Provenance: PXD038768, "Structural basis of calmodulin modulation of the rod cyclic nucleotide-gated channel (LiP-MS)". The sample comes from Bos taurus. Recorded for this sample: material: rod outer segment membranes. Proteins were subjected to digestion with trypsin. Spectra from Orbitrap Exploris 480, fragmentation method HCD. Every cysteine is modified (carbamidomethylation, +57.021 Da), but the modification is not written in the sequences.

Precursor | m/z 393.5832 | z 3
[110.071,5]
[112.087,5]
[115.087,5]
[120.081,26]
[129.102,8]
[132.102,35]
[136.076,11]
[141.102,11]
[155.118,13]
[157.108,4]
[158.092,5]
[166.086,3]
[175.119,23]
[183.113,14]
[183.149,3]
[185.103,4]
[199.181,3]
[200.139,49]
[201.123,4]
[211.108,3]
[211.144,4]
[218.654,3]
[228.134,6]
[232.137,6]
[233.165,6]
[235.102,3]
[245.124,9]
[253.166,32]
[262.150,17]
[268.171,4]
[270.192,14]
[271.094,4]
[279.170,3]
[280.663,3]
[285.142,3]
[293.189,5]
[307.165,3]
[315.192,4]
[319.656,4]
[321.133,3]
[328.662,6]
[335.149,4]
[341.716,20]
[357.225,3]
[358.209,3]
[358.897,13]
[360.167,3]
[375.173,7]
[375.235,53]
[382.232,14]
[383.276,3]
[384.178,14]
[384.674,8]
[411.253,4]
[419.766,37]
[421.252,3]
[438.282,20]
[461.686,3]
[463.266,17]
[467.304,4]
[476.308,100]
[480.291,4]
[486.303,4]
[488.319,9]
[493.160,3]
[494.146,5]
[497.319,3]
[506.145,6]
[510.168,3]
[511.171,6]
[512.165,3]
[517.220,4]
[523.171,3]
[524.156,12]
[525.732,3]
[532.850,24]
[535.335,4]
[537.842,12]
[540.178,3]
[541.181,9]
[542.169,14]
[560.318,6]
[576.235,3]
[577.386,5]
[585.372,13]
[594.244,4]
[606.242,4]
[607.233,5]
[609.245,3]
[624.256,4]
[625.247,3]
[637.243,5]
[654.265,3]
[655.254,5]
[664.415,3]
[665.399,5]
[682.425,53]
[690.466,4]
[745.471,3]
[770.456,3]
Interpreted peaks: 175.12 (y1+ +R); 262.15 (y2+ +S); 375.24 (y3+ +I); 488.32 (y4+ +I); 585.37 (y5+ +P); 293.19 (y5++); 682.43 (y6+ +P); 341.72 (y6++); 419.77 (y7++ +R); 476.31 (y8++ +L); 532.85 (y9++ +L); 228.13 (b2+ +NL); 497.32 (b4+ +LR); 157.11 (y1-H2O+); 158.09 (y1-NH3+); 245.12 (y2-NH3+); 357.23 (y3-H2O+); 358.21 (y3-NH3+); 664.42 (y6-H2O+); 665.40 (y6-NH3+); 411.25 (y7-NH3++); 467.30 (y8-H2O++); 211.11 (b2-NH3+); 480.29 (b4-NH3+); 200.14 (a2+); 183.11 (int. IS-H2O); 183.15 (int. PI-CO); 201.12 (int. IS); 211.14 (int. PI); 270.19 (int. LR); 383.28 (int. LLR); 112.09 (immonium R-NH3)
Putative peptide: NLLRPPIISR
Estimated confidence: secure, 99%
Lower-ranked matches: none found
Modifications: none; Calculated mass: 1177.7295 Da; Share of listed intensity explained: 52%; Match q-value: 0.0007; Protein: Retinoschisin (RS1, F1MPS1); Location: 188-197; Precursor neutral mass: 1177.728 Da; Specificity: one end was not made by the enzyme; Stretches of unproven order: none